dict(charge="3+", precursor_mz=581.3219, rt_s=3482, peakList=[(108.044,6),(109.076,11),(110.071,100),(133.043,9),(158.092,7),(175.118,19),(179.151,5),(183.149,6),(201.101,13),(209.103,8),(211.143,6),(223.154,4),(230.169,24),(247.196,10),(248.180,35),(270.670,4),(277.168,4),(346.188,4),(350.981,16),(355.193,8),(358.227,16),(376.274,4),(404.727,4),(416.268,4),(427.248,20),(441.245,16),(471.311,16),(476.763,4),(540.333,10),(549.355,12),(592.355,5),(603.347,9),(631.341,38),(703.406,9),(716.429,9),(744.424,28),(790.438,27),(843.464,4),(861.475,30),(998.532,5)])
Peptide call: [TMT6plex]-QLC[Carbamidomethyl]LHASGSTLGLR (secure, 99%)
Chemical formula: C71[13C]4H129N22[15N]O22S
Matched intensity: 67%
Backbone bonds with an ion: 8 of 13
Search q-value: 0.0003
Order taken from the database: G8-L13
Identified fragments:
110.071  Imm-H
631.341  b3
861.475  y9
744.424  b4
790.438  y8
230.169  tag ion
175.118  y1
471.311  b2
358.227  b1
441.245  b5++
603.347  a3
703.406  y7
716.429  a4
133.043  Imm-C(cam)
209.103  int(HA)
158.092  y1-NH3
998.532  y10
843.464  y9-H2O
476.763  b6++

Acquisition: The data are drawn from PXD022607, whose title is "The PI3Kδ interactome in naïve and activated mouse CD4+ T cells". Sample from Mus musculus. Experimental condition: material: CD4+ T cell blasts; extract: streptavidin affinity purification; mixed: p110δ-AviTag vs control pull-down, unstimulated vs TCR-stimulated. Proteins were cut into peptides with trypsin. MS2 spectra: HCD, acquired on Q Exactive Plus.